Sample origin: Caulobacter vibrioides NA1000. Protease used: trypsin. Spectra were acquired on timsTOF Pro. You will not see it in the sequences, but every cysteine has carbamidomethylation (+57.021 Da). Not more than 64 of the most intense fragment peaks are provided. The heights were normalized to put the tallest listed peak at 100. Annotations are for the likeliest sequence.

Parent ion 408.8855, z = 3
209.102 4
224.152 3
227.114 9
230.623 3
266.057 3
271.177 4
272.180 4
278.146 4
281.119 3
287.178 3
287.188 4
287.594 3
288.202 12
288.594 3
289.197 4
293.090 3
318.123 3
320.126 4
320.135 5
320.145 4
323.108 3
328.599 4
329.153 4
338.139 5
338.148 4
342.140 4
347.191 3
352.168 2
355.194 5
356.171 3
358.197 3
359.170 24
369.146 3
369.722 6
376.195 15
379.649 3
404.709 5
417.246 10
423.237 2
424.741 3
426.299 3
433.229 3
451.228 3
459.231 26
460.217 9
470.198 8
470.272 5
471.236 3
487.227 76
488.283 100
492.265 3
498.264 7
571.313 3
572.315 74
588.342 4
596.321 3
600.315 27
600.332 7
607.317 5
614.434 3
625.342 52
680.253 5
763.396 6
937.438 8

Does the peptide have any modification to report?
None.

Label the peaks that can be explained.
288.202 (y(2) +IR) | 417.246 (y(3) +E) | 488.283 (y(4) +A) | 625.342 (y(5) +H) | 369.722 (y(6) 2+ +I) | 359.170 (b(3) +SRD) | 487.227 (b(4) +Q) | 600.315 (b(5) +I) | 404.709 (b(7) 2+ +HA) | 937.438 (b(8) +E) | 271.177 (y(2)-NH3) | 470.272 (y(4)-H2O) | 424.741 (y(7)-H2O 2+) | 227.114 (b(2)-NH3) | 342.140 (b(3)-NH3) | 470.198 (b(4)-NH3) | 460.217 (b(8)-H2O 2+) | 459.231 (a(4)) | 572.315 (a(5)) | 209.102 (HA internal) | 320.135 (HAE-H2O internal) | 338.148 (HAE internal) | 451.228 (IHAE internal)

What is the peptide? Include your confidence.
SRDQIHAEIR
Probability correct: 99%
Runners-up: none close